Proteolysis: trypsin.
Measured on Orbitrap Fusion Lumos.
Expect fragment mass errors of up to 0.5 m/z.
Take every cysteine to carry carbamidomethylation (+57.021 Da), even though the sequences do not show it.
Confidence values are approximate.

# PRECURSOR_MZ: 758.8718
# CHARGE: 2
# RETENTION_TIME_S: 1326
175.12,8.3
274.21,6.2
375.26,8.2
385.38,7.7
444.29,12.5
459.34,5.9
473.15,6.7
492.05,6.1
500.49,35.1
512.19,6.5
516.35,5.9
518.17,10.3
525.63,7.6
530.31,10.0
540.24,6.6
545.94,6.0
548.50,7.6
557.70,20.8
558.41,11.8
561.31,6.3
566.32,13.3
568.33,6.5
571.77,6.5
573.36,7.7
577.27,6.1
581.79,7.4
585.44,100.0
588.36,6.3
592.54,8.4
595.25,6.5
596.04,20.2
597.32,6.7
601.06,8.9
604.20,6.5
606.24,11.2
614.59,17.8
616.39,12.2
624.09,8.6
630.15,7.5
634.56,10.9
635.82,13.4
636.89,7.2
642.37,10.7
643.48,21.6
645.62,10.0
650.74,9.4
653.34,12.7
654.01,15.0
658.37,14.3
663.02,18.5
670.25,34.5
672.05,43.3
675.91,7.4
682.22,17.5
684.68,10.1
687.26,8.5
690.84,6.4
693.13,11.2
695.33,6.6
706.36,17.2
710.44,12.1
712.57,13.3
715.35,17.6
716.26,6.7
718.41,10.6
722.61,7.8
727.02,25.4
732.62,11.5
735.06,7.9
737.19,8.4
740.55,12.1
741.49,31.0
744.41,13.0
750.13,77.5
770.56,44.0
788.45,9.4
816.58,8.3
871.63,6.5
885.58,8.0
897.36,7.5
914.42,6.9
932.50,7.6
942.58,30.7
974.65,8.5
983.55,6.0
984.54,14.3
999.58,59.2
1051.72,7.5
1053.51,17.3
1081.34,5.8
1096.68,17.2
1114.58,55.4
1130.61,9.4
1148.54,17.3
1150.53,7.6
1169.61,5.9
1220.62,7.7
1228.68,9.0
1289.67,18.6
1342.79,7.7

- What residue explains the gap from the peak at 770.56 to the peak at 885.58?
  Gap 115.02: aspartate (D), residue mass 115.03.

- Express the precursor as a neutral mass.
  Evaluating 2 × (m/z − 1.00728) gives 1515.729 Da.

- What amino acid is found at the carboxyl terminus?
  R, that is, arginine.

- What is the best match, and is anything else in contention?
  SSGGNDGGDGKPLTVR, probability 99%

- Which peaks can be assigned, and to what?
  585.44,y5
750.13,precursor-H2O^2
999.58,y10
1114.58,y11
770.56,y7
672.05,y14^2 or b15^2
500.49,y10^2
942.58,y9
643.48,y13^2
715.35,y15^2
518.17,b6
1228.68,y12
175.12,b2 or y1
375.26,y3
885.58,y8
932.50,b11
914.42,b11-H2O
568.33,y5-NH3
274.21,y2

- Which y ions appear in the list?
  y2, y3, y5, y7, y8, y9, y10, y11, y12, y13 and y15.

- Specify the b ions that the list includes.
  b6 and b11.

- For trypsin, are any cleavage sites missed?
  The peptide contains none.

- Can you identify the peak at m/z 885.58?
  The signal at m/z 885.58 is annotated y8: the last 8 residues (DGKPLTVR), charge 1+.